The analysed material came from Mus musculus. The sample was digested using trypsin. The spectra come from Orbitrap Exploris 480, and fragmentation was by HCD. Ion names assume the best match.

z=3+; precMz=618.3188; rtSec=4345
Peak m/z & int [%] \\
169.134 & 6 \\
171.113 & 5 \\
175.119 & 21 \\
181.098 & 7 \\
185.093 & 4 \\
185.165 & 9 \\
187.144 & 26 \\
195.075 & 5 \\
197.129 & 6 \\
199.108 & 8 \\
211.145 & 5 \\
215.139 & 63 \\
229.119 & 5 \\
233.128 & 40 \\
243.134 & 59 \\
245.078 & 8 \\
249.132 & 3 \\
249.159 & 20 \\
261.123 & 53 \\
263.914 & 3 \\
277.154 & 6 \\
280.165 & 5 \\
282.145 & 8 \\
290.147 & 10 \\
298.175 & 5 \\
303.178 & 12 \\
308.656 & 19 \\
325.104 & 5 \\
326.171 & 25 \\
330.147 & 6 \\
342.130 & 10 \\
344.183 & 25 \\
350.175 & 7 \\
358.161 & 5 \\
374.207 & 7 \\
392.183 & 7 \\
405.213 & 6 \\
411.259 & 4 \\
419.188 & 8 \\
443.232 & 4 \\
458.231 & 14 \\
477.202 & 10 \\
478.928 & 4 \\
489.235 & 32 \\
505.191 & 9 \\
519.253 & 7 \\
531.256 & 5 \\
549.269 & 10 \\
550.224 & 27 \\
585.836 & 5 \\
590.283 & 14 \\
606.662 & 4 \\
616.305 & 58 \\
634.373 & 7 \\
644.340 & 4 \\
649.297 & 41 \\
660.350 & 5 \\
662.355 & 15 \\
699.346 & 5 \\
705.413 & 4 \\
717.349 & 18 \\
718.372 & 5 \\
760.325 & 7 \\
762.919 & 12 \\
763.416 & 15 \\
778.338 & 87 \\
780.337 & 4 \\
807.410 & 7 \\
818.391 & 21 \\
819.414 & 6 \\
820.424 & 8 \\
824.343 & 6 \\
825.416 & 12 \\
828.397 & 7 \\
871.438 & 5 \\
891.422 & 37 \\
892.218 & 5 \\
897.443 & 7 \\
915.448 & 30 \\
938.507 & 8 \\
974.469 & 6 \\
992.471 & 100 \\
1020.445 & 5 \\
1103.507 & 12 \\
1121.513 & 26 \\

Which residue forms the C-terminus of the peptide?
Arginine (R)

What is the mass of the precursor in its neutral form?
The calculation (m/z − 1.00728) × 3 returns 1851.935 Da.

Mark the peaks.
175.12 [y1] | 303.18 [y2] | 519.25 [y4] | 616.31 [y5] | 308.66 [y5²⁺] | 717.35 [y6] | 818.39 [y7] | 915.45 [y8] | 458.23 [y8²⁺] | 277.15 [b2] | 825.42 [b7] | 938.51 [b8] | 699.35 [y6-H2O] | 350.18 [y6-H2O²⁺] | 897.44 [y8-H2O] | 807.41 [b7-H2O] | 249.16 [a2] | 280.17 [internal SLP-H2O] | 298.18 [internal SLP] | 405.21 [internal KEF]

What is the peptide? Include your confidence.
YIKEFGSLPTTPSEQR (confidence 0.99)

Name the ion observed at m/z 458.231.
m/z 458.231 is assigned as y8²⁺, that is, the last 8 residues (PTTPSEQR), charge 2+.

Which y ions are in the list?
y1, y2, y4, y5, y6, y7 and y8.